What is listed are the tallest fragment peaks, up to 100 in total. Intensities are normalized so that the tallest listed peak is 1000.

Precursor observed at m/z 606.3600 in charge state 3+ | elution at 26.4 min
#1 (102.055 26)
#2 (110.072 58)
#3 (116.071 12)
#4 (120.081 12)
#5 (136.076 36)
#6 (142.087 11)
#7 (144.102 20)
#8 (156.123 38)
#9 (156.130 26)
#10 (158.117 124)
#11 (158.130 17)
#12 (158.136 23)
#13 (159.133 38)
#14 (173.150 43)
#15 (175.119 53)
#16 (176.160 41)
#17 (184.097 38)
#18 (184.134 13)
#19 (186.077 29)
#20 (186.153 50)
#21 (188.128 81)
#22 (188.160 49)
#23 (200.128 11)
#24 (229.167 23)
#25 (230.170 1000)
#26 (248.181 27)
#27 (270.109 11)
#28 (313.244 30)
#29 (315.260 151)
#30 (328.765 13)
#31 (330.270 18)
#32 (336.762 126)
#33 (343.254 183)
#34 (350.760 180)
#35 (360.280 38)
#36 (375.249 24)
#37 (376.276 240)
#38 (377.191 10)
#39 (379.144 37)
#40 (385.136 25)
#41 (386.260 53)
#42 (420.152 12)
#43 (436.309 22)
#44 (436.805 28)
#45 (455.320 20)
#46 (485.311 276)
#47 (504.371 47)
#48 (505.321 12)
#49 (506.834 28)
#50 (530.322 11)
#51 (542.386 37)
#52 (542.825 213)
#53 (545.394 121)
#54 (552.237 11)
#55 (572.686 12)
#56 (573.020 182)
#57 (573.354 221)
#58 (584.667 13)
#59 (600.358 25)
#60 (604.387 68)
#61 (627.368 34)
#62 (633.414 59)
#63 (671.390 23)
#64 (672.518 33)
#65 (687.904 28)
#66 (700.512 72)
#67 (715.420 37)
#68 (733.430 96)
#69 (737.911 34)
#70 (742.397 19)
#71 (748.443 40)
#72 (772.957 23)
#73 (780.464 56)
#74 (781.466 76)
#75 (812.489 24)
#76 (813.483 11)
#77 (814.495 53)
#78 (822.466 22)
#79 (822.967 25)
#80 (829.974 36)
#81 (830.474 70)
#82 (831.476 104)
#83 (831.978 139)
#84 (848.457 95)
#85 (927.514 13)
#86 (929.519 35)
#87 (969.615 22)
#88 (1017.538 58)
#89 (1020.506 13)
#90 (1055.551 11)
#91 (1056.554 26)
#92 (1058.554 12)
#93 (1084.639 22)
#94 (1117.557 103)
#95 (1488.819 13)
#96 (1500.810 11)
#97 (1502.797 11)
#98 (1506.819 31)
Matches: {"[TMT6plex]-IK[TMT6plex]PGDDEK[Succinyl]K[TMT6plex]": "90%"}
Modifications: a TMT 6/10/11-plex tag on the N-terminus, a TMT 6/10/11-plex tag on K2, succinylation on K8 and a TMT 6/10/11-plex tag on K9
Calculated monoisotopic mass: 1816.0551 Da
Explained intensity: 49%
Bond coverage: 7 of 8
From protein: Titin (Ttn, A2ASS6)
Position in protein: 33518-33526
Neutral mass: 1816.058 Da
Stretches of unproven order: G4-D5
Marked peaks: y1 at 376.276, y2 at 604.387, y3 at 733.430, y4 at 848.457, y6 at 1020.506, y7 at 1117.557, y8++ at 737.911, b1 at 343.254, b2 at 700.512, b2++ at 350.760, b5 at 969.615, b5++ at 485.311, b6 at 1084.639, b6++ at 542.825, y3-H2O at 715.420, a1 at 315.260, a2 at 672.518, prec-H2O+++ at 600.358, int. PGD at 270.109, int. PGDD at 385.136, int. K[TMT6plex]PGD at 627.368, imm E at 102.055, whole tag at 230.170

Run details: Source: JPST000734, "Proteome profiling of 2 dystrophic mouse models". Sample: Mus musculus. Recorded for this sample: strain: C57BL/6 background; material: tibialis anterior muscle; health: mixed: healthy and Duchenne muscular dystrophy models; time: 80 weeks of age; multiplexed genotypes: wild type, mdx, mdx52 (3 mice each); fraction: IEF fraction 45. Digestion protease: trypsin. These are HCD spectra acquired on Q Exactive.